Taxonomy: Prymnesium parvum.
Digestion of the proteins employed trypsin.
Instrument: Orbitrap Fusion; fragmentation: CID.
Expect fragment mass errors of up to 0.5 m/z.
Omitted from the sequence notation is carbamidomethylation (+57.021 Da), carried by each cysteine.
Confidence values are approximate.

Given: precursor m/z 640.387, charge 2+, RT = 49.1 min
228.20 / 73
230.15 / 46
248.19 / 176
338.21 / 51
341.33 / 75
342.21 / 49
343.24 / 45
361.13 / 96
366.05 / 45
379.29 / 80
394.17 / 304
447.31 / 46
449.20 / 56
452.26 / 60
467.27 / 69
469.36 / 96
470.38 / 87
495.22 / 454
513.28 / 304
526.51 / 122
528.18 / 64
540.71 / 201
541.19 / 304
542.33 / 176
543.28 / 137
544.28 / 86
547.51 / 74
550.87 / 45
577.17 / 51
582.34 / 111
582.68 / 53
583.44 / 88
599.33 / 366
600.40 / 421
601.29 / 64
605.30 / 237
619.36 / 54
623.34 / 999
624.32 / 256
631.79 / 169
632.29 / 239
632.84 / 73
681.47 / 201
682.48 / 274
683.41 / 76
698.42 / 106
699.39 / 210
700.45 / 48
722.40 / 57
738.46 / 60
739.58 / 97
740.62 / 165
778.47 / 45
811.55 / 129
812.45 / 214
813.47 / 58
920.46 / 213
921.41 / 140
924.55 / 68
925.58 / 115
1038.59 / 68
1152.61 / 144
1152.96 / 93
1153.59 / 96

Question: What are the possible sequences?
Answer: {"KNIILVGPPGSGK": "near certain"}

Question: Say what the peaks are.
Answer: [(338.21, "b(3)-H2O"), (452.26, "b(4)-NH3"), (469.36, "b(4)"), (495.22, "b(10)^2+"), (582.34, "b(5)"), (599.33, "y(7)"), (681.47, "b(6)"), (698.42, "y(8)"), (738.46, "b(7)"), (811.55, "y(9)"), (924.55, "y(10)")]

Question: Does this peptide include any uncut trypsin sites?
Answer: Number missed: 1, directly after K1.

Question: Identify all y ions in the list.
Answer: y7, y8, y9 and y10.

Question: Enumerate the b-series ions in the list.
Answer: b4, b5, b6, b7 and b10.

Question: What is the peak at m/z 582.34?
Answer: m/z 582.34, ion b(5), the first 5 residues (KNIIL), charge 1+.